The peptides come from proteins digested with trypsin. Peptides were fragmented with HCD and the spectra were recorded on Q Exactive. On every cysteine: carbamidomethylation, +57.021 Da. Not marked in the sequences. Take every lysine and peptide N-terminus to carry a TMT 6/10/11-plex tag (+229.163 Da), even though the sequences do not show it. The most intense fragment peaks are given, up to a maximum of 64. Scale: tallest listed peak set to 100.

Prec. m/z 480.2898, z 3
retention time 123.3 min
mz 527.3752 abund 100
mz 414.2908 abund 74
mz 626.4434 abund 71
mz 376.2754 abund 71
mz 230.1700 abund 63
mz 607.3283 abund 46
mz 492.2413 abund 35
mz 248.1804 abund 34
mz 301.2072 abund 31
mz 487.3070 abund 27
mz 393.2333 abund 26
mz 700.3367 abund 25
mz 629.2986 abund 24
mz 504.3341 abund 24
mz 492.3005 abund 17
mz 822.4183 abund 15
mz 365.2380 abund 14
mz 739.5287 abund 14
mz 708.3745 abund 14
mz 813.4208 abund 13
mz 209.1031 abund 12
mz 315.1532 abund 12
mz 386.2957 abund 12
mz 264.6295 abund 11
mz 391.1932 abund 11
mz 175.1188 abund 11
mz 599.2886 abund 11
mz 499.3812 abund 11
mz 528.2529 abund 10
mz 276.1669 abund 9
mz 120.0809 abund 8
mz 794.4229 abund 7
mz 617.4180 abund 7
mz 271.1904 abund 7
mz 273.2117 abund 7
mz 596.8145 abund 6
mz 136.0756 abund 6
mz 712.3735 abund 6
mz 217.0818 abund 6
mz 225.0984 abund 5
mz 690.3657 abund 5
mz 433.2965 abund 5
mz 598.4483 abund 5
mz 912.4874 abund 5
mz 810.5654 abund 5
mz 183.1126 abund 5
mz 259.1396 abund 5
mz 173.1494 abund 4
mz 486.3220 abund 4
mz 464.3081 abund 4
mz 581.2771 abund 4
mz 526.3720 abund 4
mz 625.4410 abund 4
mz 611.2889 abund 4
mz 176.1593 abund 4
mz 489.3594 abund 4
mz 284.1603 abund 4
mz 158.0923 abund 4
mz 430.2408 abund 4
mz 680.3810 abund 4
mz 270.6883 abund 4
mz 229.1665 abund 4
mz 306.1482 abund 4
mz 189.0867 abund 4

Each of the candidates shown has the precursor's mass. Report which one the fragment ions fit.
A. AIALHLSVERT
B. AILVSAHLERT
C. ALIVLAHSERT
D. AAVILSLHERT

The peptide is ALIVLAHSERT (C). b and y ions that find a matching peak: 3 for A, 7 for B, 13 for C and 2 for D.

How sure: high, 99%
Ions assigned: 189.0867 = internal SE-28; 209.1031 = internal AH; 217.0818 = internal SE; 225.0984 = internal HS; 230.1700 = intact tag; 259.1396 = y2-17; 273.2117 = a1; 276.1669 = y2; 301.2072 = b1; 306.1482 = y5-18^2; 315.1532 = y5^2; 386.2957 = a2; 414.2908 = b2; 492.2413 = y4; 499.3812 = a3; 527.3752 = b3; 598.4483 = a4; 611.2889 = y5-18; 626.4434 = b4; 629.2986 = y5; 700.3367 = y6; 739.5287 = b5; 810.5654 = b6; 813.4208 = y7; 912.4874 = y8